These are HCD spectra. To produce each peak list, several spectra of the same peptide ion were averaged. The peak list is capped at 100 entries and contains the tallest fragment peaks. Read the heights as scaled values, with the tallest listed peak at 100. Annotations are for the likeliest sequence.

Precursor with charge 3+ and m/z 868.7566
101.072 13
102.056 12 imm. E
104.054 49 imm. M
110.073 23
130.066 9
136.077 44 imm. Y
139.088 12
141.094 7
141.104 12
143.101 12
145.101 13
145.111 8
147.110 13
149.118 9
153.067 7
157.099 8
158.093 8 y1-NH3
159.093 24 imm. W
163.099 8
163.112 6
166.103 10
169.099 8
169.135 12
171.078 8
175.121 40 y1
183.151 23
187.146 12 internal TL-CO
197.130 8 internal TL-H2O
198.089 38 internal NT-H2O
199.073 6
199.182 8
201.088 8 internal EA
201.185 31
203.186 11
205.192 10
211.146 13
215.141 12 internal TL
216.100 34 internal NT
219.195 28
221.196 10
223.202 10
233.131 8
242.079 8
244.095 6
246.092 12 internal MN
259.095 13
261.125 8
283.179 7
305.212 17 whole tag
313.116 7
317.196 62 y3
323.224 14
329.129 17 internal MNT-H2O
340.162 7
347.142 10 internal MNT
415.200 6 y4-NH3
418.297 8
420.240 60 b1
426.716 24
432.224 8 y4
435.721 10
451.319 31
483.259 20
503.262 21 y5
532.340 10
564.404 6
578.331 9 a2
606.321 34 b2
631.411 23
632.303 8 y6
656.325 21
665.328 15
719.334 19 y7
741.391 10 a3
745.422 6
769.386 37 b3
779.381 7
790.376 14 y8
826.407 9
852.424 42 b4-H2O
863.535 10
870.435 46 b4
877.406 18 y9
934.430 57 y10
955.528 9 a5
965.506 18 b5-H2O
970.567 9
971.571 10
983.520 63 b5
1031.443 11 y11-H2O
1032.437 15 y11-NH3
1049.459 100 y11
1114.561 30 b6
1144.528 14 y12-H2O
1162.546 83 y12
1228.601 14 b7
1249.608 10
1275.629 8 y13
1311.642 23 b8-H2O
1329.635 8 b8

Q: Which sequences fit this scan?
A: [iTRAQ8plex]-DWYTLMNTIIN[Deamidated]GSASEADAAR - 0.99

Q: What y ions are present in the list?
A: y1, y3, y4, y5, y6, y7, y8, y9, y10, y11, y12 and y13.

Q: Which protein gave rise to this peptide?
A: Stringent starvation protein A (sspA, P0ACA3), residues 109 to 129.